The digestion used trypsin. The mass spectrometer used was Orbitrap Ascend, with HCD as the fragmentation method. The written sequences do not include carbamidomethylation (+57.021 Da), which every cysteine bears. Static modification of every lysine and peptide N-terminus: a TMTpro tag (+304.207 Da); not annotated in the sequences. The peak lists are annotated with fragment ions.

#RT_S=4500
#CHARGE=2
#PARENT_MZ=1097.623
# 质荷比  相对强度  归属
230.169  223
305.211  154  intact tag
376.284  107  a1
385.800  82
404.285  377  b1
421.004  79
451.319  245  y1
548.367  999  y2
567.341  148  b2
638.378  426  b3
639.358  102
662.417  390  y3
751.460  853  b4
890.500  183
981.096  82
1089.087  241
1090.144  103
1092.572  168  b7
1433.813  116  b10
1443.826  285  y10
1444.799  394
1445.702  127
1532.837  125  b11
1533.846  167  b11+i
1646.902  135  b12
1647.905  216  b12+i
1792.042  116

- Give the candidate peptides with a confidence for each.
  VYALPEDLVEVNPK
P(correct): 99%

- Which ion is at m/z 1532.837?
  That's b11 at m/z 1532.837, in other words the first 11 residues (VYALPEDLVEV), charge 1+.

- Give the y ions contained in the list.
  y1, y2, y3 and y10.